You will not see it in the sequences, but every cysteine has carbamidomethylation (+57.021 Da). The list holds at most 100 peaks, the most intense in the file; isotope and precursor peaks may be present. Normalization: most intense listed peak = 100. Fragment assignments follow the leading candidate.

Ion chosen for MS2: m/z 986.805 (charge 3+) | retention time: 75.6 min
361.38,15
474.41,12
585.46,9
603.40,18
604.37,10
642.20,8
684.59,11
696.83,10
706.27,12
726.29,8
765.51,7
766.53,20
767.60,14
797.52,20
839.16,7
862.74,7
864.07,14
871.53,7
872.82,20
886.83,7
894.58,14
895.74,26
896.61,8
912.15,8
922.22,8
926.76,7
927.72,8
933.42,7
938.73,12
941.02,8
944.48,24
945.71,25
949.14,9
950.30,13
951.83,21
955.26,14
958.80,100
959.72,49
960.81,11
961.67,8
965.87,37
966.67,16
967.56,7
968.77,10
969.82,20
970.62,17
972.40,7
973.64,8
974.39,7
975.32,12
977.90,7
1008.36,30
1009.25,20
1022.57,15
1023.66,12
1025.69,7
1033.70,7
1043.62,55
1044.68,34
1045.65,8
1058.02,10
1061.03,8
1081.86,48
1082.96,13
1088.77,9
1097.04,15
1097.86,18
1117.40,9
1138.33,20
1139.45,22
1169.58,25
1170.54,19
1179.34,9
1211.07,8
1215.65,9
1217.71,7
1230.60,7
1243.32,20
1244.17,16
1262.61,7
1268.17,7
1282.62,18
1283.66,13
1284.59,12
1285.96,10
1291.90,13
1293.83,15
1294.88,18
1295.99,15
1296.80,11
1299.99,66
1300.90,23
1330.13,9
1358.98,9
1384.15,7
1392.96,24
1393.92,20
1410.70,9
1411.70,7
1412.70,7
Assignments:
361.38 → y2
474.41 → y3
603.40 → y4
766.53 → y5
797.52 → b7
839.16 → b15^2+
872.82 → y13^2+
894.58 → y6
895.74 → b16^2+
944.48 → b8
958.80 → y15^2+
1008.36 → y16^2+
1022.57 → y7
1025.69 → b9-18
1043.62 → b9
1044.68 → b9 iso1
1081.86 → y17^2+
1097.04 → b19^2+
1138.33 → y18^2+
1169.58 → y8
1170.54 → y8 iso1
1215.65 → b11
1243.32 → b21^2+
1282.62 → y9
1283.66 → y9 iso1
1293.83 → y21^2+
1299.99 → b22^2+
1392.96 → b23^2+
1410.70 → y10
1411.70 → y10 iso1
Best candidate: DKEPDVLFVGDSM(ox)VQLM(ox)QQYEIWR
How sure: very strong, 99%
PTMs: oxidation on M13 and oxidation on M17 | Elemental formula: C131H200N32O42S2 | Explained intensity: 46% | Source protein: Platelet-activating factor acetylhydrolase IB subunit alpha2 (Pafah1b2, Q61206) | Protein positions: 37-60 | Precursor neutral mass: 2957.393 Da | Stretches of unproven order: D1-E3, P4-V6, G10-D11, S12-V14

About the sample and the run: Species sampled: Mus musculus. Sample conditions: run type: fraction series; material: brain; extract: whole proteome, in-gel tryptic digest; fraction: 10. The proteins had been digested by trypsin. Setup: LTQ Orbitrap, CID. Fragment tolerance: 0.5 m/z.